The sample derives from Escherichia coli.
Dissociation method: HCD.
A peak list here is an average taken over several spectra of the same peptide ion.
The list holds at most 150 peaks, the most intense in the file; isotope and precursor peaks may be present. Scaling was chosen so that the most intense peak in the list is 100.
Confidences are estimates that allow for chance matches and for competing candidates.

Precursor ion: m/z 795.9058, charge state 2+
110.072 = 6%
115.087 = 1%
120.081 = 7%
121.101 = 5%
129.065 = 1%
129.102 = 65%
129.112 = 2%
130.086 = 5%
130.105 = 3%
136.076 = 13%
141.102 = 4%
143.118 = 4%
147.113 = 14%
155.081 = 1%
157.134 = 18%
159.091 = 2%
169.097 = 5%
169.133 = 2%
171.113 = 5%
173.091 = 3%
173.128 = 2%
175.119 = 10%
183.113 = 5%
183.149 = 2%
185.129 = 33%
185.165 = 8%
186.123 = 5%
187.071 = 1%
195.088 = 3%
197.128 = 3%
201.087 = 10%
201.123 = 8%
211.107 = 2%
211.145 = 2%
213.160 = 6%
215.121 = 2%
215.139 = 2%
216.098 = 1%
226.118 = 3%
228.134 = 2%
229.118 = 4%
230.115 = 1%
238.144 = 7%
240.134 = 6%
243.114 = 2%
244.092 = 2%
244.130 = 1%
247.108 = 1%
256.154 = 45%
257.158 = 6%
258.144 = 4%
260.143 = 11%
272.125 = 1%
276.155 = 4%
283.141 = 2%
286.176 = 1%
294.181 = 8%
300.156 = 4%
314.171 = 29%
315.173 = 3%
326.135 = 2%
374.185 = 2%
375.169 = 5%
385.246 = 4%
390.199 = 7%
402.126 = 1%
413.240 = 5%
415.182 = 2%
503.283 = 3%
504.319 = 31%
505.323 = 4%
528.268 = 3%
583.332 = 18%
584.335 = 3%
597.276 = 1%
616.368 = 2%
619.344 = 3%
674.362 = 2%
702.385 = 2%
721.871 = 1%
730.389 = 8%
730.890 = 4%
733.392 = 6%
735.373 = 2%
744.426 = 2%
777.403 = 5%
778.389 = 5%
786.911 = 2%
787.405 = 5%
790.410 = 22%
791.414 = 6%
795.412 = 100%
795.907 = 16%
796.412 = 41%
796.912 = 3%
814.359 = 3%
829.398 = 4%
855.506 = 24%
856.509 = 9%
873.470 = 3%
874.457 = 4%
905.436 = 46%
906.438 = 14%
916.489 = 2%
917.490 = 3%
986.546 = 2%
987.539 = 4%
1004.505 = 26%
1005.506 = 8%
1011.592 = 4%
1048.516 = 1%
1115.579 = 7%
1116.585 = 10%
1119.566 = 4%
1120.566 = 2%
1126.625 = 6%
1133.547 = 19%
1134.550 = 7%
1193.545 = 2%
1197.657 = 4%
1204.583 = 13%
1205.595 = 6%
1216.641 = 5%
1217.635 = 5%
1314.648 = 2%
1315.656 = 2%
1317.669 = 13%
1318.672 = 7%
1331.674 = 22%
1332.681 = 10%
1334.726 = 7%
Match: MKN(+0.98)TELEQLINEK
Est. probability: 99%
Could also be: nothing close
Molecular formula: C67H115N17O25S; Calculated mass: 1589.7971 Da; Bonds covered: 11 of 12; Protein match: GTP cyclohydrolase 1 type 2 homolog (ybgI, P0AFP6); Residues: 1-13
Peaks accounted for: 147.113 -> y1 | 276.155 -> y2 | 390.199 -> y3 | 503.283 -> y4 | 616.368 -> y5 | 744.426 -> y6 | 873.470 -> y7 | 986.546 -> y8 | 1216.641 -> y10 | 1331.674 -> y11 | 730.389 -> y12++ | 260.143 -> b2 | 375.169 -> b3 | 1315.656 -> b11 | 129.102 -> y1-H2O | 130.086 -> y1-NH3 | 258.144 -> y2-H2O | 1314.648 -> y11-NH3 | 721.871 -> y12-NH3++ | 243.114 -> b2-NH3 | 795.907 -> parent++ | 130.105 -> y1-H2O iso1 | 730.890 -> y12++ iso1 | 1217.635 -> y10 iso1 | 1332.681 -> y11 iso1